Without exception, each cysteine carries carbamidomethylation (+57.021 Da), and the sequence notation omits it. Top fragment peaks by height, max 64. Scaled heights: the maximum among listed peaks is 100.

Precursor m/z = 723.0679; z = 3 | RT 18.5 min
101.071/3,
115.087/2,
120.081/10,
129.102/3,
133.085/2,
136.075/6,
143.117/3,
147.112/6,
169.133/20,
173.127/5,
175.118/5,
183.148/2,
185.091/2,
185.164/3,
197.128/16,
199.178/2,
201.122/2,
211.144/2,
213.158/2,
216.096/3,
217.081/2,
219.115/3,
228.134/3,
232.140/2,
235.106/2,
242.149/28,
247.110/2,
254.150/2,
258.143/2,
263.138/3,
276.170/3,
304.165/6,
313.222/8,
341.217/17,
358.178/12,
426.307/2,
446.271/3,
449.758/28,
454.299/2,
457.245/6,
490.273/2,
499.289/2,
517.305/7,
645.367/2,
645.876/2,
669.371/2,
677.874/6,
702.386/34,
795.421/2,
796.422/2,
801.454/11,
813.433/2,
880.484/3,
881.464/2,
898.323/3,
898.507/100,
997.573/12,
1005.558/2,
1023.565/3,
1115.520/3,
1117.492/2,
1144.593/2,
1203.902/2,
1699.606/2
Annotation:
  175.12 y1 +R
  232.14 y2 +G
  446.27 y4 +TL
  517.31 y5 +A
  645.37 y6 +Q
  702.39 y7 +G
  801.45 y8 +V
  898.51 y9 +P
  449.76 y9^2
  997.57 y10 +V
  499.29 y10^2
  677.87 y13^2 +PLM(+15.99)
  242.15 b3 +GAL
  341.22 b4 +V
  454.30 b5 +L
  813.43 b9
  1023.57 b11 +PL
  880.48 y9-H2O
  645.88 y13-CH4SO^2
  669.37 y13-NH3^2
  795.42 b9-H2O
  796.42 b9-NH3
  1005.56 b11-H2O
  101.07 a2
  313.22 a4
  426.31 a5
  169.13 int(VP-CO)
  183.15 int(PL-CO)
  185.09 int(SP)
  185.16 int(LV-CO)
  197.13 int(VP)
  211.14 int(PL)
  213.16 int(LV)
  216.10 int(NT)
  219.12 int(M(+15.99)V-CO)
  228.13 int(LN)
  247.11 int(M(+15.99)V)
  254.15 int(PVG)
  358.18 int(PLM(+15.99))
  457.25 int(PLM(+15.99)V)
First choice: GALVLNTGSPLM(+15.99)VPVGQATLGR
Assignment confidence: 99%
Other possibilities: none close
Mods: oxidation on M12
Elemental formula: C94H163N27O29S
Calculated monoisotopic mass: 2166.1831 Da
Precursor error: -0.6 ppm
Explained intensity: 84%
Cleavages seen: 14 of 21
From protein: ATP synthase F(1) complex catalytic subunit beta, mitochondrial (atp5f1b, Q55CS9)
Organism: Dictyostelium discoideum
Precursor neutral mass: 2166.182 Da
Stretches of unproven order: G1-L3, N6-S9, P10-L11, T19-L20

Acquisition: Species listed for the study: Dictyostelium discoideum and Salmonella enterica subsp. enterica serovar Typhimurium str. 14028S. Sample details: fraction: gel slice 4. Cleaved with trypsin. Tandem mass spectra were obtained on Q Exactive by means of HCD fragmentation.